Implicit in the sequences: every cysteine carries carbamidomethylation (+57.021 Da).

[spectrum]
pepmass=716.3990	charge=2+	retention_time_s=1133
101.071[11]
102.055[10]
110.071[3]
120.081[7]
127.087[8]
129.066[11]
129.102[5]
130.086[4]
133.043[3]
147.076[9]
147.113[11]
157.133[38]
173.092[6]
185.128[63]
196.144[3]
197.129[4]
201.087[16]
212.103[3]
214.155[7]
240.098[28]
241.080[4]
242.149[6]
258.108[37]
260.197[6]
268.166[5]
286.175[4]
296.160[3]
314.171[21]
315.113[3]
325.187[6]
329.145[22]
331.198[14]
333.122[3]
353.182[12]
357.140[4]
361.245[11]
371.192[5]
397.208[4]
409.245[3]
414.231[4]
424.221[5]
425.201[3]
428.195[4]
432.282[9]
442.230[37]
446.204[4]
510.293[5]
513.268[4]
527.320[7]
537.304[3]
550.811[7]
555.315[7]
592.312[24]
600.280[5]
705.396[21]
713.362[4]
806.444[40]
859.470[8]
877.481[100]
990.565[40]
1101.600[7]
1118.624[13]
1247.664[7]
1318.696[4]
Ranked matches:
  LAEQIATLCATLK | 99%
Error: +2.2 ppm | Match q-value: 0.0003 | Observed mass: 1430.783 Da
Peak identities:
- 877.481: y8
- 185.128: b2
- 806.444: y7
- 990.565: y9
- 157.133: a2
- 442.230: b4
- 258.108: internal EQ
- 240.098: internal EQ-18
- 592.312: y5
- 329.145: internal AEQ
- 314.171: b3
- 705.396: y6
- 201.087: internal AE
- 1118.624: y10
- 353.182: internal EQI-18
- 101.071: Imm-Q
- 361.245: y3
- 147.113: y1
- 102.055: Imm-E
- 432.282: y4
- 859.470: y8-18
- 214.155: internal QI-28
- 1101.600: y10-17
- 527.320: a5
- 555.315: b5
- 550.811: y10-18(2+)
- 1247.664: y11
- 242.149: internal QI
- 260.197: y2
- 173.092: internal AT
- 424.221: b4-18
- 371.192: internal EQI
- 129.102: y1-18
- 286.175: a3
- 1318.696: y12
- 130.086: y1-17
- 446.204: internal ATLC
- 333.122: internal CAT
- 296.160: b3-18
- 315.113: internal CAT-18
- 425.201: b4-17
- 133.043: Imm-C(cam)
- 537.304: b5-18

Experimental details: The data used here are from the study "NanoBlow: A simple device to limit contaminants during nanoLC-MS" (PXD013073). The sample was prepared from Mus musculus. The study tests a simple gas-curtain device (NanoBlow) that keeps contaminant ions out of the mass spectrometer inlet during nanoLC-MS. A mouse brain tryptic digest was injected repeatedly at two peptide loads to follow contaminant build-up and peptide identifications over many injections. Experimental condition: material: brain tryptic digest; dose: 500 ng peptide injected. Digestion protease: trypsin. Acquisition: HCD on Q Exactive.